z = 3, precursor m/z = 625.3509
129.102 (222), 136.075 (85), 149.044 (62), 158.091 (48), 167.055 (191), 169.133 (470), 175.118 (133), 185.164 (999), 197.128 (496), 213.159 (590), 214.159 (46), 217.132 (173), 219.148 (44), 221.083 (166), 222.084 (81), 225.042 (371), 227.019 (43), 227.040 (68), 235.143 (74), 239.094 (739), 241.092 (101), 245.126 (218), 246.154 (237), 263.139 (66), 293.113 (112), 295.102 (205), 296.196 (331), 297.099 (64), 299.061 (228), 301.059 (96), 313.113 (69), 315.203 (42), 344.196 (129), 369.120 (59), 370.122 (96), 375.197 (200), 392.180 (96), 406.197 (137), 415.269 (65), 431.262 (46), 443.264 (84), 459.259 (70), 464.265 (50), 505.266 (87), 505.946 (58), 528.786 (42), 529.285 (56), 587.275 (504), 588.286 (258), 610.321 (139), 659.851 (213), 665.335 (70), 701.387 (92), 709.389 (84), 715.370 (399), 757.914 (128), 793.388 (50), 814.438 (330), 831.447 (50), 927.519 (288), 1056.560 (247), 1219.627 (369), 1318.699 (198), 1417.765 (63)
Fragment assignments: 175.12 is y1 | 246.15 is y2 | 375.20 is y3 | 587.28 is y5 | 715.37 is y6 | 814.44 is y7 | 927.52 is y8 | 464.27 is y8²⁺ | 1056.56 is y9 | 528.79 is y9²⁺ | 1219.63 is y10 | 610.32 is y10²⁺ | 1318.70 is y11 | 659.85 is y11²⁺ | 1417.77 is y12 | 709.39 is y12²⁺ | 757.91 is y13²⁺ | 831.45 is y14²⁺ | 213.16 is b2 | 158.09 is y1-NH3 | 185.16 is a2 | 169.13 is int PV-CO | 197.13 is int PV | 217.13 is int FP-CO | 235.14 is int VY-CO | 245.13 is int FP | 263.14 is int VY | 293.11 is int YE | 296.20 is int PVV | 344.20 is int VFP | 392.18 is int VYE | 406.20 is int YEL | 443.26 is int VFPV | 459.26 is int PVVY | 505.27 is int VYEL | 701.39 is int PVVYEL | 136.08 is immonium Y
Leading candidate: IVFPVVYELVKPDEAR 99%
Calculated monoisotopic mass: 1873.0349 Da; Error: -2.2 ppm; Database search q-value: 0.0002; Protein: phenylalanine--tRNA ligase (pheT, A0A0K2G731); Position in protein: 154-169; Neutral mass: 1873.031 Da; Order taken from the database: I1-V2, P12-D13

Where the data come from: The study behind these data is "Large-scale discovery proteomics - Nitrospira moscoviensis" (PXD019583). Source species: Nitrospira moscoviensis. The sample: run type: fraction series; strain: M-1; genome: NZ_CP011801.1; material: cells; medium: NOB mineral salts medium with nitrite; setting: membrane bioreactor, steady state; extract: soluble protein fraction, high pH reversed-phase fractionated; fraction: high pH fraction 7. The protein sample was treated with trypsin for digestion. Instrument = Q Exactive.